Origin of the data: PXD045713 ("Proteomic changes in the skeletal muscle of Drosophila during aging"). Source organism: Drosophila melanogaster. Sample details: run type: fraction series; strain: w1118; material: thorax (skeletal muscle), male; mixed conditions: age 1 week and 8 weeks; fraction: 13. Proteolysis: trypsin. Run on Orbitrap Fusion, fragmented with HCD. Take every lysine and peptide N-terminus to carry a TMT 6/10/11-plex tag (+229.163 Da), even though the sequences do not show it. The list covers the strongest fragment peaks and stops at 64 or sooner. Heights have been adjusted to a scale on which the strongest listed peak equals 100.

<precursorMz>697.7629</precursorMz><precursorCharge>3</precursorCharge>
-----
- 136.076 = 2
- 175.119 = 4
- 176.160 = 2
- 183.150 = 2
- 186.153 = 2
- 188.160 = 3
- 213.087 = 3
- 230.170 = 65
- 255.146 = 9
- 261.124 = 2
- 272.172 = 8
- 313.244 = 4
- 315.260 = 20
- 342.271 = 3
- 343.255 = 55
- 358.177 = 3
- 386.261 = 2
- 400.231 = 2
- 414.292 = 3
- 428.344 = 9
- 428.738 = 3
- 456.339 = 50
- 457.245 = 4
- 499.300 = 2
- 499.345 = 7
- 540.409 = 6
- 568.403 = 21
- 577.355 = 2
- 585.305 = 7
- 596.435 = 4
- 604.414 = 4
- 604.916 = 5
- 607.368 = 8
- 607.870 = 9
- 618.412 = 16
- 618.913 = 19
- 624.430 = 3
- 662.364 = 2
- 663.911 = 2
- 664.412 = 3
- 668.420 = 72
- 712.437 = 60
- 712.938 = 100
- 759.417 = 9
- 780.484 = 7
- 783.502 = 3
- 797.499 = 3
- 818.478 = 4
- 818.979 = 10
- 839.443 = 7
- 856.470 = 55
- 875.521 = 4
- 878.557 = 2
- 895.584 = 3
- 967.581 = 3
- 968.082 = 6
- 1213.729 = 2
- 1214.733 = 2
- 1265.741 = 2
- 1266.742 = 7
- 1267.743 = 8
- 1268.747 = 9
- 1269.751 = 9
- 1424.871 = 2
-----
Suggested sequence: LLPDPLKPPYVQPR [very high, 99%]
Elemental formula: C94[13C]8H165N21[15N]2O23; Calculated mass: 2090.2658 Da; Error: +0.5 ppm; Bonds covered: 12 of 13
Ion assignments:
- y1, 175.12
- y2, 272.17
- y3, 400.23
- y4, 499.30
- y5, 662.36
- y6, 759.42
- y7, 856.47
- y7²⁺, 428.74
- y8, 1213.73
- y8²⁺, 607.37
- y9²⁺, 663.91
- y10²⁺, 712.44
- y12²⁺, 818.48
- b1, 343.26
- b2, 456.34
- b4, 668.42
- b6, 878.56
- b7²⁺, 618.41
- y2-NH3, 255.15
- y7-NH3, 839.44
- a1, 315.26
- a2, 428.34
- int PD, 213.09
- int PY, 261.12
- int PPY, 358.18
- int PPYV, 457.25
- int PLK, 568.40
- int PPYVQ, 585.31
- int PDPLK, 780.48
- imm. Y, 136.08
- whole tag, 230.17
- y8²⁺ M+1, 607.87
- b7²⁺ M+1, 618.91
- y9²⁺ M+1, 664.41
- y10²⁺ M+1, 712.94
- y8 M+1, 1214.73